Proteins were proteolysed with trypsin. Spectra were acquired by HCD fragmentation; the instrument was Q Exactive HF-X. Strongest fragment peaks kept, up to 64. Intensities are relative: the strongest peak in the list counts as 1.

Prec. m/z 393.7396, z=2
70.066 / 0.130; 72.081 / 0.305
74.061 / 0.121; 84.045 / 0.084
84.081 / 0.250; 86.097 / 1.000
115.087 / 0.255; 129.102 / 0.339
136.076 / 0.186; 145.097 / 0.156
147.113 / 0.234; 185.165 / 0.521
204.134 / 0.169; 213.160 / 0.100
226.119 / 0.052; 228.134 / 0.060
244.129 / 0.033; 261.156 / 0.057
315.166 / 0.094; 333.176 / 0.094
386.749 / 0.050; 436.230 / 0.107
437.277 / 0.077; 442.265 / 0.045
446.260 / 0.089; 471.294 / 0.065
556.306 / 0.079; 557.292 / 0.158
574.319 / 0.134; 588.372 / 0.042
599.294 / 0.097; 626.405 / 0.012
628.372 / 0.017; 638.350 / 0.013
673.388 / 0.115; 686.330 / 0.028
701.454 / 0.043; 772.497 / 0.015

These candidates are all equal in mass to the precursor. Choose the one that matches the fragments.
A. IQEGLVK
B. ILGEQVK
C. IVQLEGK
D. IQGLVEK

C.

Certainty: 0.99
Peak labels:
72.081 → immonium V
84.045 → immonium E-H2O
84.081 → immonium K-NH3
86.097 → immonium L/I
129.102 → y1-H2O
147.113 → y1
185.165 → a2
204.134 → y2
213.160 → b2
228.134 → internal VQ
315.166 → y3-H2O
333.176 → y3
437.277 → b4-NH3
446.260 → y4
556.306 → y5-H2O
557.292 → y5-NH3
574.319 → y5
673.388 → y6